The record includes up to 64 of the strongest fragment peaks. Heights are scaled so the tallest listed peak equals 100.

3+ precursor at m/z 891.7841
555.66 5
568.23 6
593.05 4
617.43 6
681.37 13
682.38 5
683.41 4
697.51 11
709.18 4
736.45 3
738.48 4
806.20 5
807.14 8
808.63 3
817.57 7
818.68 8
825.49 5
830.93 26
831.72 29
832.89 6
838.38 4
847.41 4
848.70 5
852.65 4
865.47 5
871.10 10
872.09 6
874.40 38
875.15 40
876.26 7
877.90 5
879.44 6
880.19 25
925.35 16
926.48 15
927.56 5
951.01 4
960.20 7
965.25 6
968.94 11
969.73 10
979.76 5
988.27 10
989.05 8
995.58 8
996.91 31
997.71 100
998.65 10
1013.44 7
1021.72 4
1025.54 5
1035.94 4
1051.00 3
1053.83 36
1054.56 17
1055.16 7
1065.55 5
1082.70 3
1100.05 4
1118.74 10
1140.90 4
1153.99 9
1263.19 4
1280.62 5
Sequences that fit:
  GYM(ox)AEIGSTSPAVSPVPLEALQHFR 90%
Modified residues: oxidation on M3; Formula: C119H185N31O37S; Precursor error: +1.4 ppm; Matched intensity: 31%; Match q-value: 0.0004; Precursor neutral mass: 2672.330 Da
Ions assigned:
568.23 → b5
681.37 → b6
697.51 → y12²⁺
825.49 → b8
830.93 → y15²⁺ or b17²⁺
874.40 → y16²⁺
925.35 → y17²⁺
968.94 → y18²⁺
995.58 → y8-H2O or b10-H2O
996.91 → y19²⁺
1053.83 → y20²⁺
1153.99 → y22²⁺
1280.62 → b13

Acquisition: The sample: run type: fraction series; organism: Methanosaeta and Candidatus Velamenicoccus archaeovorus (enrichment culture); material: cells; medium: methanogenic medium with limonene as carbon source; fraction: gel slice 01. Protease for the digest: trypsin. Acquired on LTQ Orbitrap Velos with CID. MS2 resolution: low (0.5 m/z tolerance).